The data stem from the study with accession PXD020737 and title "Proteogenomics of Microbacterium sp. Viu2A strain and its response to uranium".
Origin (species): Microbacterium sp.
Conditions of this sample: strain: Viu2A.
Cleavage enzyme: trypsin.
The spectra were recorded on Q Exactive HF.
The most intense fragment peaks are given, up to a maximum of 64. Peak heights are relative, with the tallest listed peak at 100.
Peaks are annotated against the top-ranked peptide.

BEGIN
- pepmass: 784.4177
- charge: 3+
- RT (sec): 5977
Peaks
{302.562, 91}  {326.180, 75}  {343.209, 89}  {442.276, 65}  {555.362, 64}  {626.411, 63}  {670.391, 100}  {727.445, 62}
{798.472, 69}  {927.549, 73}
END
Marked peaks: y3 343.21, y4 442.28, y5 555.36, y7 727.45, b6 670.39, y3-NH3 326.18
Possible sequences:
1) VSLRDVPWDGEAVEATALVPAR [0.90]
Modifications: none
Chemical formula: C104H167N29O33
Precursor mass error: +1.3 ppm
Bonds covered: 5 of 21
Precursor neutral mass: 2350.231 Da
Order taken from the database: V1-V6, P7-A15, T16-A17, P20-R22